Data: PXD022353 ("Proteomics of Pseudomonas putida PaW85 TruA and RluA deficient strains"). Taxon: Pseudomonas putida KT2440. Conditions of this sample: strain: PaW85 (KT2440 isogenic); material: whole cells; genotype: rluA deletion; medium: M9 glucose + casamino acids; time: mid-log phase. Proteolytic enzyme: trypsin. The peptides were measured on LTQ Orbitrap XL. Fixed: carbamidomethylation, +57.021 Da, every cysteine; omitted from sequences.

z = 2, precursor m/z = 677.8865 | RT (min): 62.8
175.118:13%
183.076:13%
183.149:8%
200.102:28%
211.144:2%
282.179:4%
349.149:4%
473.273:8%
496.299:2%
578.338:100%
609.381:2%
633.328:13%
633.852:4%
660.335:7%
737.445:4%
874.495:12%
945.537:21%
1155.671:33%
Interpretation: AQPIAHQLHIAR [99%]
Modifications: none | Precursor mass error: -3.3 ppm | Intensity explained: 91% | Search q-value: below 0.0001 | Protein's organism: Pseudomonas putida
Assigned peaks: y1 at 175.118, b2-NH3 at 183.076, int(PI-CO) at 183.149, b2 at 200.102, int(PI) at 211.144, int(PIA) at 282.179, y8(2+) at 473.273, y4 at 496.299, y10(2+) at 578.338, y5 at 609.381, y11-NH3(2+) at 633.852, y6 at 737.445, y7 at 874.495, y8 at 945.537, y10 at 1155.671